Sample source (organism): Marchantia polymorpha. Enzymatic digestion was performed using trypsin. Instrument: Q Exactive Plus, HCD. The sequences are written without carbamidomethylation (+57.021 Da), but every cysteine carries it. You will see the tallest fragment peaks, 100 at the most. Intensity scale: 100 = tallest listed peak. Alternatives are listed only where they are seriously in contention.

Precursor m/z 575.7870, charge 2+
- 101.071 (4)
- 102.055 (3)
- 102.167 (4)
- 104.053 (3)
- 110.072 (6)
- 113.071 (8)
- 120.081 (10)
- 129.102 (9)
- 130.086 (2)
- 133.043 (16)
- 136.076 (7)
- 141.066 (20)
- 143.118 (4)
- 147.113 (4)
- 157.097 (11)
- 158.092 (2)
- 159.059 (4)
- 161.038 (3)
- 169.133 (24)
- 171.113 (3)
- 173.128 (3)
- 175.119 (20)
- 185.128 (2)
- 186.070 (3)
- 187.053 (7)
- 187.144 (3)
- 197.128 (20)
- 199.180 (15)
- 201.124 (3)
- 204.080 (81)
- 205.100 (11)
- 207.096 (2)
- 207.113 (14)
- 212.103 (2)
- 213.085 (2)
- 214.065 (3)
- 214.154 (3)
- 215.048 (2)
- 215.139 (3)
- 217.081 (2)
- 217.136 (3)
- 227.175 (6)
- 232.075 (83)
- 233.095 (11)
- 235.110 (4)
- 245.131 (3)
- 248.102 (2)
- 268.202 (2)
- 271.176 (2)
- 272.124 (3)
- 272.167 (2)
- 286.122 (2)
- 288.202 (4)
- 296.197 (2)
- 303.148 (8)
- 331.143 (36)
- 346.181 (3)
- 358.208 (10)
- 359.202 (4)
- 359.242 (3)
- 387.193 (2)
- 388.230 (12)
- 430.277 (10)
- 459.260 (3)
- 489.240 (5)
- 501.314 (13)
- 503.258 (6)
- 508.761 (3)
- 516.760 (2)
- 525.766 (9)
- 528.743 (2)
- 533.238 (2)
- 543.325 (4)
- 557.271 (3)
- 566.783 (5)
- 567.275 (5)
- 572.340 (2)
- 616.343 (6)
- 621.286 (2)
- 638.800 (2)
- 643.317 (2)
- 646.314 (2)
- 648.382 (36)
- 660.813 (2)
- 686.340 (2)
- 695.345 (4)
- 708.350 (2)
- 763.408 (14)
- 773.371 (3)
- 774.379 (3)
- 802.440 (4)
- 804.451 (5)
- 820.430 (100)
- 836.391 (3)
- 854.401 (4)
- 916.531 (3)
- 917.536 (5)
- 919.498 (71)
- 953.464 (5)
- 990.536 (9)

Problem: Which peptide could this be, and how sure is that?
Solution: CAVGDFAAAIR
Probability: 99%

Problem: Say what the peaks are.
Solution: 120.081 [imm F], 129.102 [int VG-CO], 133.043 [a1], 143.118 [int AV-CO], 157.097 [int VG], 158.092 [y1-NH3], 171.113 [int AV], 175.119 [y1], 185.128 [int AI], 204.080 [a2], 214.065 [b2-H2O], 232.075 [b2], 271.176 [y2-NH3], 272.124 [int VGD], 288.202 [y2], 303.148 [a3], 331.143 [b3], 359.242 [y3], 430.277 [y4], 501.314 [y5], 566.783 [precursor-H2O 2+], 567.275 [precursor-NH3 2+], 648.382 [y6], 763.408 [y7], 820.430 [y8], 919.498 [y9], 990.536 [y10]

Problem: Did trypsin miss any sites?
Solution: There are none.